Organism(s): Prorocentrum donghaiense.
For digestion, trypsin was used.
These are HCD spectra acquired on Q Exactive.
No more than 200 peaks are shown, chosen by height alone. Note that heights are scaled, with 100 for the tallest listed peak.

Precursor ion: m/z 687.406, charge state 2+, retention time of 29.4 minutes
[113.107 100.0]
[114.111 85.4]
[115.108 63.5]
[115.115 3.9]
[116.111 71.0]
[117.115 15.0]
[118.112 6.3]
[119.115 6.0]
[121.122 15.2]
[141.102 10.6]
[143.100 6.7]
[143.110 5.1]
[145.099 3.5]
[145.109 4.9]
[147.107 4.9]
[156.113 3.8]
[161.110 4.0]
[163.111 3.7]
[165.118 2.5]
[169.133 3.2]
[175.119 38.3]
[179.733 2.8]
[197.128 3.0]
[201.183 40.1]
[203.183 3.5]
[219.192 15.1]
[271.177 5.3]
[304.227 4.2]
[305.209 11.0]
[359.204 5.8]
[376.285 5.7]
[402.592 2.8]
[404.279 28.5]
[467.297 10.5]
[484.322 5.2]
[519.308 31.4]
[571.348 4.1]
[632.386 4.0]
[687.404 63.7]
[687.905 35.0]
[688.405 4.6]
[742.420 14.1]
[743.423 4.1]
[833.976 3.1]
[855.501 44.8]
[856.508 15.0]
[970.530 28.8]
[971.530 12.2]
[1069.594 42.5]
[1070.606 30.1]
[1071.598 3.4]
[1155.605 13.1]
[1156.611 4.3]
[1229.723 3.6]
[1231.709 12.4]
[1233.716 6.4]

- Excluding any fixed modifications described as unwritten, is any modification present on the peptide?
  Yes: an iTRAQ 8-plex tag on the N-terminus.

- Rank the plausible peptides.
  {"[iTRAQ8plex]-VDLGNSPVIR": "very high, 99%"}

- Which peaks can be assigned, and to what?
  113.107 tag reporter | 114.111 tag reporter | 115.108 tag reporter | 115.115 tag reporter | 116.111 tag reporter | 117.115 tag reporter | 118.112 tag reporter | 119.115 tag reporter | 121.122 tag reporter | 169.133 internal-PV-CO | 175.119 y1+ | 197.128 internal-PV | 271.177 y2-NH3+ | 305.209 whole tag | 376.285 a1+ | 404.279 b1+ | 467.297 y4-NH3+ | 484.322 y4+ | 519.308 b2+ | 571.348 y5+ | 632.386 b3+ | 687.404 prec++ | 687.905 prec++ isotope | 688.405 prec++ 2nd isotope | 742.420 y7+ | 743.423 y7+ isotope | 855.501 y8+ | 856.508 y8+ isotope | 970.530 y9+ | 971.530 y9+ isotope | 1069.594 b8-NH3+ | 1070.606 b8-NH3+ isotope

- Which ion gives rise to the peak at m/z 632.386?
  The annotation at m/z 632.386 is b3+, which stands for the first 3 residues (VDL), charge 1+.

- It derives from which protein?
  Uncharacterized protein (PCOR1329_LOCUS43663, A0ABN9TYU0, Prorocentrum cordatum), residues 90 to 99.

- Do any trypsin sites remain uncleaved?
  No.

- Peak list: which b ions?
  b1, b2 and b3.